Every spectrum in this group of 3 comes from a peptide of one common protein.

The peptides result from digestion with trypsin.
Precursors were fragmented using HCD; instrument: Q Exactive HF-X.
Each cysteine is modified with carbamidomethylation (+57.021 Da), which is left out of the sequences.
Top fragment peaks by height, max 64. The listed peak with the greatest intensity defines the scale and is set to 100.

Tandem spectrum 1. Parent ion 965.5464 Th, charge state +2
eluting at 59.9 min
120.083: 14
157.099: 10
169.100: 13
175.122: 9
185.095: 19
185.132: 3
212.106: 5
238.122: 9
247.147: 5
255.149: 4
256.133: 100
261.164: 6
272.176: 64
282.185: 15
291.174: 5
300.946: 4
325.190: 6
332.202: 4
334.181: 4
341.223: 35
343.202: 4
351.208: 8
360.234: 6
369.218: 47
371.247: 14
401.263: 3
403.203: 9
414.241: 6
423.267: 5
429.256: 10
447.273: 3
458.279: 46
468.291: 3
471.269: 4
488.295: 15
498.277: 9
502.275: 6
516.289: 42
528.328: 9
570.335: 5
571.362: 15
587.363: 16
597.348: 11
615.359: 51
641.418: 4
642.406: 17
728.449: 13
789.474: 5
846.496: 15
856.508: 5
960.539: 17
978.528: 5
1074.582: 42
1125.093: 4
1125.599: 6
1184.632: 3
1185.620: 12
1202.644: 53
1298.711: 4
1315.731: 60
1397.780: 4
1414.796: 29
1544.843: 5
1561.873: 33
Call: SPAIFVIQNNGFAISVPR
Confidence in the match: confident
Explained peaks: 256.133 = b3, 272.176 = y2, 1315.731 = y12, 1202.644 = y11, 615.359 = b6, 369.218 = b4, 458.279 = y4, 1074.582 = y10, 516.289 = b5, 341.223 = a4, 1561.873 = y14, 1414.796 = y13, 185.095 = b2, 960.539 = y9, 642.406 = y6, 587.363 = a6, 282.185 = internal PAI, 488.295 = a5, 571.362 = y5, 846.496 = y8, 371.247 = y3, 120.083 = F immonium, 728.449 = b7, 169.100 = internal PA, 1185.620 = y11-NH3, 597.348 = b6-H2O, 429.256 = internal PAIF, 157.099 = a2, 498.277 = b5-H2O, 528.328 = internal PAIFV, 175.122 = y1, 238.122 = b3-H2O, 351.208 = b4-H2O, 261.164 = internal IF, 360.234 = internal IFV, 789.474 = y7, 856.508 = b8, 1544.843 = y14-NH3, 247.147 = internal FV, 1298.711 = y12-NH3, 332.202 = internal AIF, 255.149 = y2-NH3, 1397.780 = y13-NH3, 1184.632 = y11-H2O, 185.132 = internal AI

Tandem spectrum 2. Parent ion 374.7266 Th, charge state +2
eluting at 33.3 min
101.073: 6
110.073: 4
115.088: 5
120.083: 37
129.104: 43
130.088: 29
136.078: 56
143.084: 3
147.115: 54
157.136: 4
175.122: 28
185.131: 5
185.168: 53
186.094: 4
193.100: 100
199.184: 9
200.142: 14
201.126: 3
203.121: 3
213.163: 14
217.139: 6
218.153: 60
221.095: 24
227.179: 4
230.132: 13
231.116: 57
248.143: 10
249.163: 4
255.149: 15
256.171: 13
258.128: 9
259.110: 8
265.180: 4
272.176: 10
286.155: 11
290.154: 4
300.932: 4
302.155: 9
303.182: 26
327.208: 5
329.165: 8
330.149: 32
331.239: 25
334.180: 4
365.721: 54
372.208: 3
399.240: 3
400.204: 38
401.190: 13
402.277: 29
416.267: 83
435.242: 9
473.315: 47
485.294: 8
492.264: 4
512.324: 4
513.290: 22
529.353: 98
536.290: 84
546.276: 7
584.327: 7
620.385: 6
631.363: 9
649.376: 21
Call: QFAAIAK
Confidence in the match: confident
Explained peaks: 218.153 = y2, 365.721 = prec-H2O^2+, 147.115 = y1, 473.315 = y5, 129.104 = y1-H2O, 400.204 = b4-H2O, 120.083 = F immonium, 330.149 = b3-NH3, 130.088 = y1-NH3, 402.277 = y4, 331.239 = y3, 513.290 = b5-H2O, 200.142 = y2-H2O, 401.190 = b4-NH3, 256.171 = internal AAI, 248.143 = a2, 258.128 = b2-H2O, 329.165 = b3-H2O, 259.110 = b2-NH3, 584.327 = b6-H2O, 101.073 = a1, 620.385 = y6, 327.208 = internal AAIA, 290.154 = internal FAA, 201.126 = y2-NH3

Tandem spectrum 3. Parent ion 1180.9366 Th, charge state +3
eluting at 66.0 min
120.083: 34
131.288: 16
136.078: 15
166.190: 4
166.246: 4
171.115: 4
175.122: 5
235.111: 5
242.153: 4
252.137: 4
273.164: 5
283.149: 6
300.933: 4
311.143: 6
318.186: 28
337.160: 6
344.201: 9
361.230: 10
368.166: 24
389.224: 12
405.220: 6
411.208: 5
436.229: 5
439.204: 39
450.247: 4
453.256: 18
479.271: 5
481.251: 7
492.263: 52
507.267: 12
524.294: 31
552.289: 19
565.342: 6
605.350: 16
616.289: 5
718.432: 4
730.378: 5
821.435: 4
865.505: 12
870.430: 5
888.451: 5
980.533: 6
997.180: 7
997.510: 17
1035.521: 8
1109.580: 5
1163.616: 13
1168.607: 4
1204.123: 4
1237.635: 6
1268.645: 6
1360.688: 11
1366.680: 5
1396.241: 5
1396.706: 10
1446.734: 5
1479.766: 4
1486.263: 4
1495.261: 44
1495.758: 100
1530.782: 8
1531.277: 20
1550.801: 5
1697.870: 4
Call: LGFYAPTAGQEASQLATHFALEQEDFILPGYR
Confidence in the match: confident
Explained peaks: 1495.758 = y27^2+ isotope, 492.263 = y4, 1495.261 = y27^2+, 439.204 = internal GFYA, 120.083 = F immonium, 524.294 = a5, 318.186 = b3, 368.166 = internal GFY, 1531.277 = y28^2+ isotope, 552.289 = b5, 453.256 = a4, 605.350 = y5, 136.078 = Y immonium, 865.505 = y7, 1360.688 = y24^2+, 1530.782 = y28^2+, 481.251 = b4, 980.533 = y8, 1237.635 = y10, 1366.680 = y11, 1550.801 = y13, 175.122 = y1, 1109.580 = y9, 1446.734 = y26^2+, 1479.766 = y12, 1486.263 = y27-H2O^2+, 171.115 = b2, 718.432 = y6, 821.435 = b8, 1697.870 = y14

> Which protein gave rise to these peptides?
Pyruvate dehydrogenase E1 component subunit alpha (pdhA, A0A1D2LH44, Brochothrix thermosphacta).

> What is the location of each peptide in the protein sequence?
QFAAIAK (15-21), LGFYAPTAGQEASQLATHFALEQEDFILPGYR (75-106), SPAIFVIQNNGFAISVPR (196-213).

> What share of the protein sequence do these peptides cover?
57 of 371 residues (15%).